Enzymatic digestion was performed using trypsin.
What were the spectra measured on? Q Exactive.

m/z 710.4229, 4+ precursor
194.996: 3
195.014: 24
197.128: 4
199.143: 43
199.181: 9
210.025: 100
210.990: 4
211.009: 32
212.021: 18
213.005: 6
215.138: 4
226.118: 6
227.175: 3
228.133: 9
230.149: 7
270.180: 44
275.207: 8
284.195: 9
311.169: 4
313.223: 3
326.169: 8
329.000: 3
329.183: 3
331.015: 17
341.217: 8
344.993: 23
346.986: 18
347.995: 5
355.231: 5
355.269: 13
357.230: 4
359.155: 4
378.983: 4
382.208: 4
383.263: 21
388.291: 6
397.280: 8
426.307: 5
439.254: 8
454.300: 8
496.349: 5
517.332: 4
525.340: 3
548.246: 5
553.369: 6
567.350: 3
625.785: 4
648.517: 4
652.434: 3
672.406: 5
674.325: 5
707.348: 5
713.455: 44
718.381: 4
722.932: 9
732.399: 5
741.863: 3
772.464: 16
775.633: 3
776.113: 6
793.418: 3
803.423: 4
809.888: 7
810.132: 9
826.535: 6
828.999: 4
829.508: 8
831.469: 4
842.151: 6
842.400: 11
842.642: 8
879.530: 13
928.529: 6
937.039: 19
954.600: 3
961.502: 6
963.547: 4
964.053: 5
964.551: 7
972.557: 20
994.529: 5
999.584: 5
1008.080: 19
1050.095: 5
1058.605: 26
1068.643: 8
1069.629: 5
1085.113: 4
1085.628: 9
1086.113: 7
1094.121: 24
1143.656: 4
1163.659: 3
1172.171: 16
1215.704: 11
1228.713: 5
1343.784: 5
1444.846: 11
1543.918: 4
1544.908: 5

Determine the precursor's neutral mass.
It is 2837.662 Da, since (m/z − 1.00728) × 4 gives that value.

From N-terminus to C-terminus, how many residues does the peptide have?
It contains 27 residues.

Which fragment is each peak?
| m/z | ion |
|---|---|
| 275.207 | y2 +KK |
| 388.291 | y3 +L |
| 517.332 | y4 +E |
| 713.455 | y6 +PV |
| 357.230 | y6++ |
| 826.535 | y7 +L |
| 954.600 | y8 +Q |
| 1068.643 | y9 +N |
| 1215.704 | y10 +F |
| 1343.784 | y11 +K |
| 672.406 | y11++ |
| 1444.846 | y12 +T |
| 722.932 | y12++ |
| 1543.918 | y13 +V |
| 772.464 | y13++ |
| 828.999 | y14++ +L |
| 879.530 | y15++ +T |
| 937.039 | y16++ +D |
| 972.557 | y17++ +A |
| 1008.080 | y18++ +A |
| 1058.605 | y19++ +T |
| 1094.121 | y20++ +A |
| 1143.656 | y21++ +V |
| 1172.171 | y22++ +G |
| 1228.713 | y23++ +I |
| 199.143 | b2 +VV |
| 270.180 | b3 +A |
| 383.263 | b4 +L |
| 496.349 | b5 +I |
| 553.369 | b6 +G |
| 652.434 | b7 +V |
| 928.529 | y16-NH3++ |
| 963.547 | y17-H2O++ |
| 964.053 | y17-NH3++ |
| 1050.095 | y19-NH3++ |
| 1085.113 | y20-H2O++ |
| 1163.659 | y22-NH3++ |
| 355.269 | a4 |
| 197.128 | int PV |
| 199.181 | int LI-CO |
| 215.138 | int TL |
| 227.175 | int LI |
| 228.133 | int GVA |
| 230.149 | int TK |
| 284.195 | int VAL |
| 326.169 | int PVE |
| 329.183 | int GVAT |
| 341.217 | int IGVA |
| 355.231 | int ALIG |
| 359.155 | int TAAD |
| 397.280 | int VALI |
| 439.254 | int LPVE |
| 567.350 | int PVELK |
| 829.508 | y14++ isotope |
| 964.551 | y17-NH3++ isotope |

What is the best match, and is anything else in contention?
1. VVALIGVATAADTLVTKFNQLPVELKK (99%)